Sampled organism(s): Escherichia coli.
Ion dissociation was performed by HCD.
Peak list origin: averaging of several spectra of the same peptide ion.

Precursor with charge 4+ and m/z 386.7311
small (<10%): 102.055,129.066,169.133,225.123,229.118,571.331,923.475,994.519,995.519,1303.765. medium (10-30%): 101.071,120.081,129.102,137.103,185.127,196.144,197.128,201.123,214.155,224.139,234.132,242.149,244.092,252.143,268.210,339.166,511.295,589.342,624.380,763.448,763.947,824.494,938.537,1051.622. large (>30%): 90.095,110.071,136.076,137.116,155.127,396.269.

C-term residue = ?
K, that is, lysine.

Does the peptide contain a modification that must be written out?
Yes, modified as follows: a heavy SILAC label on K4 and a heavy SILAC label on K14.

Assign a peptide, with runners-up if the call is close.
QLDK[Label:13C(6)15N(2)]LNSLLDGALK[Label:13C(6)15N(2)], 99%

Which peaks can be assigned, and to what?
155.127  y1
268.210  y2
396.269  y4
511.295  y5
624.380  y6
824.494  y8
938.537  y9
1051.622  y10
242.149  b2
137.116  y1-H2O
224.139  b2-H2O
225.123  b2-NH3
339.166  b3-H2O
589.342  b5-NH3
101.071  a1
214.155  a2
244.092  internal DGA

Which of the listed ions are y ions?
y1, y2, y4, y5, y6, y8, y9 and y10.

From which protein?
Uncharacterized protein YggE (yggE, P0ADS6), residues 121 to 134.

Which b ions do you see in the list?
b2.